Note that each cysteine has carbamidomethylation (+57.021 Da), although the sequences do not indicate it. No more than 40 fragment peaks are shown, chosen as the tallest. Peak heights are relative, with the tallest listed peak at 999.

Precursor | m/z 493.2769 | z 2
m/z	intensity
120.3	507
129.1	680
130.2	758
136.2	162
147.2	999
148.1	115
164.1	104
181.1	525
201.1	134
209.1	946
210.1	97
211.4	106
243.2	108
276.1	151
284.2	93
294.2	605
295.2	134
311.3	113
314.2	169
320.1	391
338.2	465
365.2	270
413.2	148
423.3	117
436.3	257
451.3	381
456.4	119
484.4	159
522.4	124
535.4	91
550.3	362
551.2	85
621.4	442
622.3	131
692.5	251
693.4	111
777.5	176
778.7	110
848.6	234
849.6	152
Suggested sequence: no confident match

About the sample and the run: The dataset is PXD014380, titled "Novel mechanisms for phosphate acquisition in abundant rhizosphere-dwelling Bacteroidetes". The sample material stems from Flavobacterium sp. 316. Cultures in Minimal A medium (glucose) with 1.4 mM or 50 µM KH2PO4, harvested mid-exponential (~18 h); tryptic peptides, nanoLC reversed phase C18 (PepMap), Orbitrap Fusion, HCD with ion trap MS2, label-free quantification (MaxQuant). Conditions of this sample: strain: DSM2064 (UW101); treatment: phosphate deplete; dose: 50 µM KH2PO4; medium: Minimal A medium with glucose. Proteins were proteolysed with trypsin. For these measurements the instrument was Orbitrap Fusion ETD. Fragment tolerance: 0.5 m/z.